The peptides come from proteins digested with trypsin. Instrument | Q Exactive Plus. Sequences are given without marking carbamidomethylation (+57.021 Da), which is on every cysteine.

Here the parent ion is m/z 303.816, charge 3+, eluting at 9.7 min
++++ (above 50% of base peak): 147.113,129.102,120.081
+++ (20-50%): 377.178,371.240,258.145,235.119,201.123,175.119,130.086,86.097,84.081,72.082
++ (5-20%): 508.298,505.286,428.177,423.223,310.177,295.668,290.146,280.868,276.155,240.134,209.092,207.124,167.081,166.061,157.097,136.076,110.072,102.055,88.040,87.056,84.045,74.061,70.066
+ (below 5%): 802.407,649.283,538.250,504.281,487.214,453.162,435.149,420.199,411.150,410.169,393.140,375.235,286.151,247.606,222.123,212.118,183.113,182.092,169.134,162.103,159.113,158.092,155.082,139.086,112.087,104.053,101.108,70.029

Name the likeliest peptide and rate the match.
NKEDFEK
Chance of being right: 0.95

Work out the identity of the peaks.
y1 (147.113); y1^2 (74.061); y2 (276.155); y3 (423.223); y3^2 (212.118); y4 (538.250); b4 (487.214); y1-H2O (129.102); y1-NH3 (130.086); y2-H2O (258.145); y5-H2O (649.283); a1 (87.056); immonium E-H2O (84.045); immonium K-NH3 (84.081); immonium D (88.040); immonium K (101.108); immonium E (102.055); immonium F (120.081)

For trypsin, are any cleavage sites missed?
The sequence shows 1: after K2.

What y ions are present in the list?
y1, y2, y3 and y4.

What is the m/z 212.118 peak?
That peak, m/z 212.118, is y3^2: the last 3 residues (FEK), charge 2+.